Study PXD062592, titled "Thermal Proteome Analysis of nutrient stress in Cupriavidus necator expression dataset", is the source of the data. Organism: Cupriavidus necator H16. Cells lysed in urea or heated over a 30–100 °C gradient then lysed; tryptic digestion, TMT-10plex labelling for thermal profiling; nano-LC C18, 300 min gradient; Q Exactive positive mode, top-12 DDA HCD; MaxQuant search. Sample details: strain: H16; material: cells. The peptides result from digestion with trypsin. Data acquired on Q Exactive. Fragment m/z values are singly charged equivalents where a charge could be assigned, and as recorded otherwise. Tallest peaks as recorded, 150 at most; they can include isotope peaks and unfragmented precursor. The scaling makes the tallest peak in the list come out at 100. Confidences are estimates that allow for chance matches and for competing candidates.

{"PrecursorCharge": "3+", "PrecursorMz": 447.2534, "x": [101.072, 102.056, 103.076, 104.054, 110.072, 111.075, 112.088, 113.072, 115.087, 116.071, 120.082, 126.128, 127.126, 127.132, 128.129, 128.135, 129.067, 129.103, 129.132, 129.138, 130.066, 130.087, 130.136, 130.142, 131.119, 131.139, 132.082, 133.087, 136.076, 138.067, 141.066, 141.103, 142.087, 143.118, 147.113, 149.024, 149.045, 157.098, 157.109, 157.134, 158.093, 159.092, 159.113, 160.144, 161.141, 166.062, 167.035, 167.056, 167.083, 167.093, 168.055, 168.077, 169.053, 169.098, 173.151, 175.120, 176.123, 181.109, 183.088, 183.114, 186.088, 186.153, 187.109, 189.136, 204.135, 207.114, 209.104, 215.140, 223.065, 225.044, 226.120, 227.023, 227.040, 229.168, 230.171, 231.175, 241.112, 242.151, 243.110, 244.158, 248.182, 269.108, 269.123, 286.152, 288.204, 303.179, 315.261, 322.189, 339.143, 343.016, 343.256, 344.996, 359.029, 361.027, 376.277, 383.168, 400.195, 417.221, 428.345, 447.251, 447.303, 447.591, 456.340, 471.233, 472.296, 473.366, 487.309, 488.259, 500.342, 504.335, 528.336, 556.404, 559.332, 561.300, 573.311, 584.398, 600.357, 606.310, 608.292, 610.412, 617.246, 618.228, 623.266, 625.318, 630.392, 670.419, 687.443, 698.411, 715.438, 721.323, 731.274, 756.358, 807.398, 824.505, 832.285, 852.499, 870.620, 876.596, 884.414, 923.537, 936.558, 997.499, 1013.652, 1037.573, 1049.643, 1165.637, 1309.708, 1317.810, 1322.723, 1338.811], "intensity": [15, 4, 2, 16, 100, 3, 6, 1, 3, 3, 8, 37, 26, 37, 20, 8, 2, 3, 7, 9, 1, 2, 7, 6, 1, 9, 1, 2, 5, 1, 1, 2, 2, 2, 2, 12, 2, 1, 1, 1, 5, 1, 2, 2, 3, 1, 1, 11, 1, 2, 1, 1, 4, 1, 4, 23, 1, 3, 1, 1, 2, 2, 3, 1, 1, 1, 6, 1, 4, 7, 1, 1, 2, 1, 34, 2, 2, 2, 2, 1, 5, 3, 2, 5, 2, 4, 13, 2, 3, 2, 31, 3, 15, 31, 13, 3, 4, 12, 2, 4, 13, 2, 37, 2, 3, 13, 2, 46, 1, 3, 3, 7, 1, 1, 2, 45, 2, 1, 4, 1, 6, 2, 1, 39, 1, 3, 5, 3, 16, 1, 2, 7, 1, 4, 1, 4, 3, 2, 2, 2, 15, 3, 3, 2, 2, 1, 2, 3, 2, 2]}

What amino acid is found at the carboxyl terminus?
It is arginine (R).

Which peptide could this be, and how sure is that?
(tmt)-ILQMHANQR 0.99

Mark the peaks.
101.07 (imm. Q), 104.05 (imm. M), 110.07 (imm. H), 111.08 (imm. H 13C), 112.09 (imm. R-17), 126.13 (reporter ion), 127.13 (reporter ion), 127.13 (reporter ion), 128.13 (reporter ion), 128.14 (reporter ion), 129.13 (reporter ion), 129.14 (reporter ion), 130.14 (reporter ion), 130.14 (reporter ion), 131.14 (reporter ion), 157.11 (y1-18), 158.09 (y1-17), 175.12 (y1), 176.12 (y1 13C), 181.11 (int HA-28), 186.09 (int AN), 209.10 (int HA), 230.17 (whole tag), 231.18 (whole tag 13C), 241.11 (int MH-28), 242.15 (int LQ), 243.11 (int NQ), 269.11 (int MH), 286.15 (y2-17), 303.18 (y2), 315.26 (a1), 343.26 (b1), 400.20 (y3-17), 417.22 (y3), 428.35 (a2), 456.34 (b2), 471.23 (y4-17), 488.26 (y4), 556.40 (a3), 584.40 (b3), 608.29 (y5-17), 625.32 (y5), 687.44 (a4), 698.41 (b4-17), 715.44 (b4), 756.36 (y6), 824.51 (a5), 852.50 (b5), 884.41 (y7), 923.54 (b6), 997.50 (y8), 1037.57 (b7), 1165.64 (b8)

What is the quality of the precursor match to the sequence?
The deviation from the calculated m/z of 447.2537 is -0.7 ppm.

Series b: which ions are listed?
b1, b2, b3, b4, b5, b6, b7 and b8.

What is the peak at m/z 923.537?
At m/z 923.537: b6, corresponding to the first 6 residues (ILQMHA), charge 1+.